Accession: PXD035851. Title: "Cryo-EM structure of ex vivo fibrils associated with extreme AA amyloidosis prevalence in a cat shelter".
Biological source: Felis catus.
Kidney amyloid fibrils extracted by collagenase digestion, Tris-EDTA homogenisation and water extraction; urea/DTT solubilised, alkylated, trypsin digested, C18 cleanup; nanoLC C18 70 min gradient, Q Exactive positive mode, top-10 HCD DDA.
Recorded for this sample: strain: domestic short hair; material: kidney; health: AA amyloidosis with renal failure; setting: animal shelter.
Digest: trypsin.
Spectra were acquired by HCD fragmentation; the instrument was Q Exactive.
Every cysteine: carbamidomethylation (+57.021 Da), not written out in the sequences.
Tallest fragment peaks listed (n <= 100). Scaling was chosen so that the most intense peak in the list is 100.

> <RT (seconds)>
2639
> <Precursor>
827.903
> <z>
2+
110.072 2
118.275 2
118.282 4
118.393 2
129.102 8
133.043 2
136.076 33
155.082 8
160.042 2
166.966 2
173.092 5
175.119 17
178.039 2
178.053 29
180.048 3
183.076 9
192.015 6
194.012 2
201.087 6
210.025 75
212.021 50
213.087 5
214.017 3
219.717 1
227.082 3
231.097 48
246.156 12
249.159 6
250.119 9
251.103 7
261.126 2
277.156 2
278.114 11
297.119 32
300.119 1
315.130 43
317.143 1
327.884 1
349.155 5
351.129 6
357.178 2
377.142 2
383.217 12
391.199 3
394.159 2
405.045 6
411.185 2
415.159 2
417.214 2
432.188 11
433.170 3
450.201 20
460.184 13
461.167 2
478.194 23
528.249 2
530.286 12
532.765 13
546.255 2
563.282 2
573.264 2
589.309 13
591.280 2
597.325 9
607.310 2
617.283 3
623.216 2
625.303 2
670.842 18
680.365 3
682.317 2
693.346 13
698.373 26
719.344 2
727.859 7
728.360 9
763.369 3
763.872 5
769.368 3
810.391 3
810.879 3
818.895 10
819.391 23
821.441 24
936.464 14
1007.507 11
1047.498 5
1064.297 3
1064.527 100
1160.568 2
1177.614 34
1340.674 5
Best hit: EANYIGADKYFHAR
Certainty: 0.99
Explained intensity: 60% | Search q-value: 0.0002 | Precursor neutral mass: 1653.791 Da | Residues the ladder does not order: E1-A2
Ions assigned:
1064.527: y9
315.130: b3
1177.614: y10
136.076: imm. Y
297.119: b3-H2O
821.441: y6
478.194: b4
819.391: precursor-NH3++
450.201: a4
670.842: y11++
175.119: y1
936.464: y7
589.309: y10++
693.346: y5
532.765: y9++
460.184: b4-H2O
383.217: y3
530.286: y4
246.156: y2
1007.507: y8
278.114: int(NY)
818.895: precursor-H2O++
250.119: int(NY-CO)
183.076: b2-H2O
728.360: y12++ M+1
727.859: y12++
249.159: int(YI-CO)
201.087: b2
173.092: a2
1047.498: y9-NH3
1340.674: y11
391.199: int(NYI)
719.344: b7
110.072: imm. H
591.280: b5
357.178: int(IGAD)
563.282: a5
461.167: b4-NH3
573.264: b5-H2O
277.156: int(YI)